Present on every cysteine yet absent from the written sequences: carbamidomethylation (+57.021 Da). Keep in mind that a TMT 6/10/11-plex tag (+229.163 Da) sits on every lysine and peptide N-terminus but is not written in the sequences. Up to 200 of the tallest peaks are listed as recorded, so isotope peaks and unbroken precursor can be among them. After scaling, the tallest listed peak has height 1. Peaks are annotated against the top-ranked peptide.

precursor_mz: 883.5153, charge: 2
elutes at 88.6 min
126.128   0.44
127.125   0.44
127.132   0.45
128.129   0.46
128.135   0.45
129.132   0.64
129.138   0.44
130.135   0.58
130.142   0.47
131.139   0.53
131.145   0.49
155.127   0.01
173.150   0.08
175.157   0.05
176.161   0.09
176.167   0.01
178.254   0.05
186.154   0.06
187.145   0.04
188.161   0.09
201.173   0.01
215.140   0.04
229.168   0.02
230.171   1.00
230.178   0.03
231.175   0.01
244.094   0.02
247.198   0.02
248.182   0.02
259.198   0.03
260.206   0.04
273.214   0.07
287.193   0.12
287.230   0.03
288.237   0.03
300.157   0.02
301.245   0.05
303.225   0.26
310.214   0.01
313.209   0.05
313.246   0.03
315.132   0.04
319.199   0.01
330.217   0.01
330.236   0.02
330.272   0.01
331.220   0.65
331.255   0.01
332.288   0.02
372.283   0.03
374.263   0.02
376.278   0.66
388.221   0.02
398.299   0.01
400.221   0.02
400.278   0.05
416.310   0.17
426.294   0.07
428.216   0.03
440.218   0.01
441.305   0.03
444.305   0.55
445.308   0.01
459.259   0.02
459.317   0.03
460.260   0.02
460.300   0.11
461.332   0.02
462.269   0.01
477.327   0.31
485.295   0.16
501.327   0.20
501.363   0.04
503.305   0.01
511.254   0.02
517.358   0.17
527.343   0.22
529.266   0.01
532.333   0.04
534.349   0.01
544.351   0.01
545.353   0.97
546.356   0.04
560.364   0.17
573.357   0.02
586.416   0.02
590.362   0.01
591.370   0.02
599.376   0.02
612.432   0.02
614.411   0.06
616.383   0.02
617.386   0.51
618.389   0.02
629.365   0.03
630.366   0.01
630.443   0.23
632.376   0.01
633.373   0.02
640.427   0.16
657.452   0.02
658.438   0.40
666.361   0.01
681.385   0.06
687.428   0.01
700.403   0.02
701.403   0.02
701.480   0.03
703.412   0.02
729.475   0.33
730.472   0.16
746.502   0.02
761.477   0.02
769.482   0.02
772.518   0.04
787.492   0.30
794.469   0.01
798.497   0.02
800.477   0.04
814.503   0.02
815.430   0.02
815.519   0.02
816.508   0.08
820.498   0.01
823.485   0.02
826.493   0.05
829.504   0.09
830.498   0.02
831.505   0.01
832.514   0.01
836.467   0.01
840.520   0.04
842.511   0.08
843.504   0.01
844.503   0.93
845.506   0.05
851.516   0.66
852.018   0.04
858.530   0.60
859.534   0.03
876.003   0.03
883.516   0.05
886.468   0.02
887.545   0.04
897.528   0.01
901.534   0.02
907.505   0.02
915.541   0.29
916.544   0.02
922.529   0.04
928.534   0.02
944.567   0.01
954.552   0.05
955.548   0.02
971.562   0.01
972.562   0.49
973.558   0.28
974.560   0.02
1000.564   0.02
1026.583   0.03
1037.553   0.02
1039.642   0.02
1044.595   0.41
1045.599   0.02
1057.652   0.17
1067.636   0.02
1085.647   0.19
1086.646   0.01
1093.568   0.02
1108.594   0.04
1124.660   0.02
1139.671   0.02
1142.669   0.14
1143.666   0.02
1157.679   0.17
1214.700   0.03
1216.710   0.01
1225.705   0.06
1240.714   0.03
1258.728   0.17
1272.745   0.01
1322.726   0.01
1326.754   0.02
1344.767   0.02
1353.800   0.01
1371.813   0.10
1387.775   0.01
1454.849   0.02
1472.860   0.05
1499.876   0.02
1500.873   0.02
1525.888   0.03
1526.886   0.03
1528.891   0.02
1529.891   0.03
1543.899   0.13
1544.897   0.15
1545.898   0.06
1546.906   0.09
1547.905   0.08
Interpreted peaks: 376.278: y1 +K, 477.327: y2 +T, 681.385: y4 +GM(ox), 794.469: y5 +I, 922.529: y7 +AG, 1037.553: y8 +D, 1108.594: y9 +A, 1322.726: y11 +TI, 331.220: b1 +T, 444.305: b2 +L, 545.353: b3 +T, 658.438: b4 +I, 729.475: b5 +A, 844.503: b6 +D, 915.541: b7 +A, 972.562: b8 +G, 1085.647: b9 +I, 1142.669: b10 +G, 459.317: y2-H2O, 460.300: y2-NH3, 560.364: y3-CH4SO, 617.386: y4-CH4SO, 730.472: y5-CH4SO, 787.492: y6-CH4SO, 858.530: y7-CH4SO, 973.558: y8-CH4SO, 1044.595: y9-CH4SO, 1157.679: y10-CH4SO, 1258.728: y11-CH4SO, 1371.813: y12-CH4SO, 426.294: b2-H2O, 527.343: b3-H2O, 640.427: b4-H2O, 826.493: b6-H2O, 897.528: b7-H2O, 954.552: b8-H2O, 1067.636: b9-H2O, 1124.660: b10-H2O, 1225.705: b11-CH4SO, 1326.754: b12-CH4SO, 303.225: a1, 416.310: a2, 517.358: a3, 630.443: a4, 701.480: a5, 816.508: a6, 887.545: a7, 944.567: a8, 1057.652: a9, 851.516: parent-CH4SO(2+), 883.516: parent(2+), 187.145: internal-LT-CO, 215.140: internal-LT, 244.094: internal-DAG, 300.157: internal-IAD, 315.132: internal-ADAG, 230.171: cleaved tag, 126.128: reporter, 127.125: reporter, 127.132: reporter, 128.129: reporter, 128.135: reporter, 129.132: reporter, 129.138: reporter, 130.135: reporter, 130.142: reporter, 131.139: reporter, 131.145: reporter, 231.175: cleaved tag 13C, 445.308: b2 13C, 546.356: b3 13C, 618.389: y4-CH4SO 13C, 845.506: b6 13C, 852.018: parent-CH4SO(2+) 13C, 859.534: y7-CH4SO 13C, 916.544: b7 13C, 955.548: b8-H2O 13C, 974.560: y8-CH4SO 13C, 1045.599: y9-CH4SO 13C, 1086.646: b9 13C, 1143.666: b10 13C
Candidates:
* TLTIADAGIGM(ox)TK - confident
Modifications: oxidation on M11; Formula: C71[13C]8H138N16[15N]2O24S; Mass error: +5.6 ppm; Explained intensity: 83%; Bonds covered: 12 of 12; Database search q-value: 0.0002; Protein match: Chaperone protein HtpG (htpG, Q24VT7); Residues: 75-87; Species: Desulfitobacterium hafniense; Residues the ladder does not order: none

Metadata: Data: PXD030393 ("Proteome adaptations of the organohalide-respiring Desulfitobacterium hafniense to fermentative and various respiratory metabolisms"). The sample was taken from Desulfitobacterium hafniense DCB-2. Sample details: strain: DCB-2; material: cells; extract: OFF-Gel peptide fraction; fraction: 07. Enzyme: trypsin. Instrument used: Orbitrap Fusion Lumos. Fragmentation used: HCD.